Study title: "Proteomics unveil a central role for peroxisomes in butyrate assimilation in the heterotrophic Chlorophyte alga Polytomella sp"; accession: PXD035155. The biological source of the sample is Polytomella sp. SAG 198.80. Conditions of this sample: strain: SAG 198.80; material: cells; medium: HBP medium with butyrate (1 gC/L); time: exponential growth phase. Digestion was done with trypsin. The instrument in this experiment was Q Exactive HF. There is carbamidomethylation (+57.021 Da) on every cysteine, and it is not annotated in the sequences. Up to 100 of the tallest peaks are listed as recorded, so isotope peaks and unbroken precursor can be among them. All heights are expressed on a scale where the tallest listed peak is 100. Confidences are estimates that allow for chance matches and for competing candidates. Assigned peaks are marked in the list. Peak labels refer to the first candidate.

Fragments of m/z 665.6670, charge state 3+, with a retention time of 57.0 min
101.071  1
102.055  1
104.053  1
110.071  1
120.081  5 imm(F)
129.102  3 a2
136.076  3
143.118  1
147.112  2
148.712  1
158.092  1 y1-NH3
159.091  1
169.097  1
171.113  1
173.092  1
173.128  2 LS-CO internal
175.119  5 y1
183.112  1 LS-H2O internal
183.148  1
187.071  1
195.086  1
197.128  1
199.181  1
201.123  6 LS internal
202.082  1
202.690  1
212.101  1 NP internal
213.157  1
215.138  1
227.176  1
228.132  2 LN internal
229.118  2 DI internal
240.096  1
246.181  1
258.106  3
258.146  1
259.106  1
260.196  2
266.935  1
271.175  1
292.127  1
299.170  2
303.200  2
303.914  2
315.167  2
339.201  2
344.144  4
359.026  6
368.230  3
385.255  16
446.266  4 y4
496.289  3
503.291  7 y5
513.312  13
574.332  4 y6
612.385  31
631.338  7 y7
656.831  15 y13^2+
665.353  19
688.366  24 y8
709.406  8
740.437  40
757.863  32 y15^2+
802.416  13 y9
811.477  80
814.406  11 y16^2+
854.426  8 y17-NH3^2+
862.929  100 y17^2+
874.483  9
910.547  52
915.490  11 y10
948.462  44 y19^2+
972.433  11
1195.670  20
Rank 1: VGNPLSDIFDLNGGAGALSR with a sodium ion in place of a proton (+21.982 Da); the site is not settled (prob. 90%)